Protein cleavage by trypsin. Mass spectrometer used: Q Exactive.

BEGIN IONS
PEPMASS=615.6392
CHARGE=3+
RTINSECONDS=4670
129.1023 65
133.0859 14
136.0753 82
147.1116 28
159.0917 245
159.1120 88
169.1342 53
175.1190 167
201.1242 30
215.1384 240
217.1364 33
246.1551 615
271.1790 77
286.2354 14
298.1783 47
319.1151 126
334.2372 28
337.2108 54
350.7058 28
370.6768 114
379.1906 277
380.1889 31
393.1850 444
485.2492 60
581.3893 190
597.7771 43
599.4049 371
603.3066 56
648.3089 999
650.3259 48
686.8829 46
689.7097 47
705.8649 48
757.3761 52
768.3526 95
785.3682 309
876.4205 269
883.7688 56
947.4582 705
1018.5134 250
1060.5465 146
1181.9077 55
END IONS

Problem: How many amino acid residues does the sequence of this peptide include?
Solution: Residue count: 15.

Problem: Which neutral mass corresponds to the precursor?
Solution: Subtract 1.00728 from the m/z and multiply the result by 3: 1843.896 Da.

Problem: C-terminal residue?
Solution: The residue is arginine (R).

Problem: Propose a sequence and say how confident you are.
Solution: RETFNHLASWLEDAR (99%)

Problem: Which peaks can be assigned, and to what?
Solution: 159.0917 = W immonium | 175.1190 = y1 | 246.1551 = y2 | 393.1850 = b6^2+ | 485.2492 = b8^2+ | 603.3066 = y5 | 648.3089 = b5 | 757.3761 = a6 | 785.3682 = b6 | 876.4205 = y7 | 947.4582 = y8 | 1060.5465 = y9

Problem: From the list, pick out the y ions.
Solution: y1, y2, y5, y7, y8 and y9.

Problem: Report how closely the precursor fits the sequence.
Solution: Error in ppm: -0.4 (calculated m/z 615.6395).